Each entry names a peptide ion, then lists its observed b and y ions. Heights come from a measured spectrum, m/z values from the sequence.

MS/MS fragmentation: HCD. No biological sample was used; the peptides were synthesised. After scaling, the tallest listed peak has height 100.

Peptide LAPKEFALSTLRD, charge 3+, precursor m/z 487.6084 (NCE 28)
185.128 , 44 "b2+"
252.642 , 3 "y4++"
290.146 , 2 "y2+"
296.158 , 5 "y5++"
343.697 , 5 "b6++"
352.701 , 2 "y6++"
379.216 , 5 "b7++"
403.230 , 17 "y3+"
504.278 , 33 "y4+"
590.322 , 8 "y10++"
591.310 , 100 "y5+"
638.848 , 88 "y11++"
664.390 , 1 "b12++"
674.367 , 11 "y12++"
686.387 , 24 "b6+"
704.394 , 23 "y6+"
757.424 , 40 "b7+"
775.431 , 6 "y7+"
870.508 , 4 "b8+"
922.499 , 8 "y8+"
1051.542 , 14 "y9+"

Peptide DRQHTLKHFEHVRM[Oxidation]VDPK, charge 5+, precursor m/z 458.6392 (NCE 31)
147.113 , 26 "y1+"
244.166 , 100 "y2+"
269.130 , 9 "b4++"
272.135 , 3 "b2+"
319.654 , 9 "b5++"
400.194 , 3 "b3+"
431.555 , 2 "b10+++"
440.243 , 3 "b7++"
458.261 , 22 "y4+"
477.241 , 7 "b11+++"
510.264 , 2 "b12+++"
537.253 , 8 "b4+"
562.297 , 1 "b13+++"
582.307 , 2 "b9++"
611.309 , 2 "b14+++"
646.828 , 2 "b10++"
705.851 , 1 "y11++"
751.385 , 2 "b6+"
879.480 , 1 "b7+"

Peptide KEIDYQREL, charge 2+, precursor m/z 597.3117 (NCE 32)
132.102 , 8 "y1+"
258.145 , 4 "b2+"
531.764 , 13 "b8++"
708.367 , 3 "y5+"
823.394 , 4 "y6+"
936.479 , 83 "y7+"
1065.521 , 100 "y8+"

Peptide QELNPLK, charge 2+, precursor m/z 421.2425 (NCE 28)
147.113 , 56 "y1+"
258.108 , 6 "b2+"
260.197 , 17 "y2+"
292.692 , 2 "y5++"
357.250 , 100 "y3+"
371.193 , 2 "b3+"
471.293 , 34 "y4+"
485.235 , 8 "b4+"
584.377 , 36 "y5+"
713.419 , 10 "y6+"

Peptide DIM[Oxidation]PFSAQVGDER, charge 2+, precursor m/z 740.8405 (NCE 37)
175.119 , 23 "y1+"
229.118 , 38 "b2+"
304.162 , 73 "y2+"
376.154 , 13 "b3+"
476.210 , 9 "y4+"
575.278 , 13 "y5+"
703.337 , 7 "y6+"
774.374 , 13 "y7+"
861.406 , 36 "y8+"
1008.474 , 17 "y9+"
1105.527 , 100 "y10+"

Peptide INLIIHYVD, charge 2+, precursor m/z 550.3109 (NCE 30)
134.045 , 8 "y1+"
228.134 , 100 "b2+"
233.113 , 4 "y2+"
341.218 , 34 "b3+"
352.726 , 6 "b6++"
396.177 , 4 "y3+"
434.258 , 8 "b7++"
454.302 , 6 "b4+"
533.235 , 41 "y4+"
567.386 , 2 "b5+"
646.320 , 35 "y5+"
704.445 , 8 "b6+"
759.404 , 25 "y6+"
867.509 , 6 "b7+"
872.488 , 37 "y7+"
966.577 , 2 "b8+"
986.531 , 27 "y8+"

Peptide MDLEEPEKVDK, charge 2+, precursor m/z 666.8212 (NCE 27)
147.113 , 14 "y1+"
247.075 , 56 "b2+"
262.140 , 20 "y2+"
360.159 , 33 "b3+"
361.208 , 9 "y3+"
422.724 , 3 "y7++"
487.245 , 2 "y8++"
489.201 , 23 "b4+"
489.303 , 12 "y4+"
543.787 , 75 "y9++"
601.301 , 32 "y10++"
618.244 , 15 "b5+"
618.346 , 3 "y5+"
715.398 , 100 "y6+"
844.441 , 43 "y7+"
972.434 , 1 "b8+"
973.484 , 40 "y8+"
1071.503 , 10 "b9+"
1086.568 , 19 "y9+"
1186.530 , 12 "b10+"
1201.595 , 15 "y10+"

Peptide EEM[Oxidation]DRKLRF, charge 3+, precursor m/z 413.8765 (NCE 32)
166.086 , 5 "y1+"
282.187 , 1 "y4++"
322.187 , 15 "y2+"
360.237 , 100 "y5++"
417.751 , 63 "y6++"
435.271 , 34 "y3+"
491.269 , 32 "y7++"
537.772 , 8 "b8++"
555.790 , 14 "y8++"
563.366 , 20 "y4+"

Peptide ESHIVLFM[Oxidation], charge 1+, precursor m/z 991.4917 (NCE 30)
313.122 , 9 "y2+"
354.141 , 100 "b3+"
467.225 , 90 "b4+"
566.293 , 94 "b5+"
679.377 , 51 "b6+"
826.446 , 16 "b7+"